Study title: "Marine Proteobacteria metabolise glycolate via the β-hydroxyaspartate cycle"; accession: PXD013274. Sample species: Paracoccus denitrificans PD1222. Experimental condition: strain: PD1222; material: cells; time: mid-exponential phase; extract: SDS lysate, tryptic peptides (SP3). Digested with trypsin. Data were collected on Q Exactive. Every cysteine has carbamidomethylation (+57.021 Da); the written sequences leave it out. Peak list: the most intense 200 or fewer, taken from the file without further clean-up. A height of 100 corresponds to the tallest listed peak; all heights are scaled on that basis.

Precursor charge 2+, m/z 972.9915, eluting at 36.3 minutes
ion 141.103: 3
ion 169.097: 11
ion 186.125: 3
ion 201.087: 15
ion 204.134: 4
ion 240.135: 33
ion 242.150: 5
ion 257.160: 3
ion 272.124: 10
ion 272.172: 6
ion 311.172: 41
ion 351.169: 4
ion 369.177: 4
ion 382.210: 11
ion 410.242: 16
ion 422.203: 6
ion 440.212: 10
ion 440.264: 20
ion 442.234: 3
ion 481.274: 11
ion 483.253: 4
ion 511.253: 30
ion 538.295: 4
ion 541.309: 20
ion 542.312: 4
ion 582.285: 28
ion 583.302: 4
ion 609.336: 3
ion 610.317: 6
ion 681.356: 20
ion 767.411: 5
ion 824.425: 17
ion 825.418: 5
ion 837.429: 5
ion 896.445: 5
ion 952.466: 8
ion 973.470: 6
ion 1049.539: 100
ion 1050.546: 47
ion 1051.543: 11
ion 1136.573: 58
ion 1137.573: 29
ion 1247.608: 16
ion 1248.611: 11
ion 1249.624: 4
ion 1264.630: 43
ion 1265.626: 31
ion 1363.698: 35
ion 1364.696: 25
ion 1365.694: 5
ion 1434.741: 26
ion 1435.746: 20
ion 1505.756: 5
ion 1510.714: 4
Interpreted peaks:
272.17,y_2
440.26,y_4
541.31,y_5
767.41,y_7
824.43,y_8
1049.54,y_11
1136.57,y_12
1264.63,y_13
1363.70,y_14
1434.74,y_15
1505.76,y_16
837.43,y_18(2+)
201.09,b_2
272.12,b_3
369.18,b_4
440.21,b_5
511.25,b_6
582.29,b_7
681.36,b_8
896.45,b_10
1247.61,y_13-NH3
351.17,b_4-H2O
422.20,b_5-H2O
483.25,a_6
141.10,internal-AP-CO
169.10,internal-AP
240.14,internal-APA
242.15,internal-AAV
311.17,internal-APAA
410.24,internal-PAAAV
538.30,internal-PAAAVQ
542.31,y_5+i
1050.55,y_11+i
1051.54,y_11+2i
1137.57,y_12+i
1248.61,y_13-NH3+i
1249.62,y_13-NH3+2i
1265.63,y_13+i
1364.70,y_14+i
1365.69,y_14+2i
1435.75,y_15+i
Best hit: AEAPAAAVQSPGAGPETPAPR
Confidence in the match: almost certain, 99%
PTMs: none | Formula: C83H133N25O29 | Theoretical neutral mass: 1943.9701 Da | Mass error: -0.9 ppm | Share of listed intensity explained: 92% | Bonds covered: 14 of 20 | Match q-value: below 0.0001 | Protein's organism: Paracoccus denitrificans | Precursor neutral mass: 1943.968 Da